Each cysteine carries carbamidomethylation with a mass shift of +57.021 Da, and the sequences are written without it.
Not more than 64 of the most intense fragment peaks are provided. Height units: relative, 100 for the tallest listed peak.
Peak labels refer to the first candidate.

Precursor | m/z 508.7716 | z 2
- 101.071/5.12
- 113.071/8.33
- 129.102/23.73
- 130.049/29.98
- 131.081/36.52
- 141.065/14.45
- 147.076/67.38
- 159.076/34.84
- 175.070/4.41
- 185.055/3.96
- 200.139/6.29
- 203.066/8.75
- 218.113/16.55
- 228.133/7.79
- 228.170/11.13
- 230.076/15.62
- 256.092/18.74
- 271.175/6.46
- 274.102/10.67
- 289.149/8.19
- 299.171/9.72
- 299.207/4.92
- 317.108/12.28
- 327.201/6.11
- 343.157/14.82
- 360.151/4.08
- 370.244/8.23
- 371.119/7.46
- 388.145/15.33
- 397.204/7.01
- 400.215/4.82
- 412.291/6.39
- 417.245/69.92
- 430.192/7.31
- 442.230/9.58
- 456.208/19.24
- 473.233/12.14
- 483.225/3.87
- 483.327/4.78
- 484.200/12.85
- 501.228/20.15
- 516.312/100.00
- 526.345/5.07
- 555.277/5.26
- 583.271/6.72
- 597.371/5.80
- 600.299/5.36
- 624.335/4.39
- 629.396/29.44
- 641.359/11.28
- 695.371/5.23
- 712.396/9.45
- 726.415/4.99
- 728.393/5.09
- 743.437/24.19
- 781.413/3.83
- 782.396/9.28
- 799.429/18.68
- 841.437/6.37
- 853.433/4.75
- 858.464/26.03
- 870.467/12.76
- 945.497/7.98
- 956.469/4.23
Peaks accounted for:
m/z 147.076: y(1)+
m/z 218.113: y(2)+
m/z 289.149: y(3)+
m/z 417.245: y(4)+
m/z 516.312: y(5)+
m/z 629.396: y(6)+
m/z 743.437: y(7)+
m/z 858.464: y(8)+
m/z 945.497: y(9)+
m/z 159.076: b(2)+
m/z 274.102: b(3)+
m/z 388.145: b(4)+
m/z 501.228: b(5)+
m/z 600.299: b(6)+
m/z 728.393: b(7)+
m/z 799.429: b(8)+
m/z 400.215: b(8)++
m/z 870.467: b(9)+
m/z 130.049: y(1)-NH3+
m/z 726.415: y(7)-NH3+
m/z 841.437: y(8)-NH3+
m/z 141.065: b(2)-H2O+
m/z 256.092: b(3)-H2O+
m/z 371.119: b(4)-NH3+
m/z 484.200: b(5)-NH3+
m/z 583.271: b(6)-NH3+
m/z 781.413: b(8)-H2O+
m/z 782.396: b(8)-NH3+
m/z 853.433: b(9)-NH3+
m/z 131.081: a(2)+
m/z 360.151: a(4)+
m/z 473.233: a(5)+
m/z 175.070: internal SD-CO
m/z 185.055: internal SD-H2O
m/z 200.139: internal KA
m/z 203.066: internal SD
m/z 228.133: internal NL
m/z 228.170: internal VK
m/z 230.076: internal DN
m/z 271.175: internal KAA
m/z 299.207: internal VKA
m/z 317.108: internal SDN
m/z 327.201: internal NLV
m/z 343.157: internal DNL
m/z 370.244: internal VKAA
m/z 412.291: internal LVKA
m/z 430.192: internal SDNL
m/z 442.230: internal DNLV
m/z 101.071: imm(Q)
Hits:
#1 ASDNLVKAAQ | very strong, 99%
Mods: none
Chemical formula: C42H73N13O16
Theoretical neutral mass: 1015.5298 Da
Share of listed intensity explained: 86%
Protein: Talin-1 (TLN1, Q9Y490)
Residues: 2466-2475
Taxon: Homo sapiens
Measured neutral mass: 1015.529 Da

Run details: The biological source of the sample is Homo sapiens. Fragmentation technique: HCD.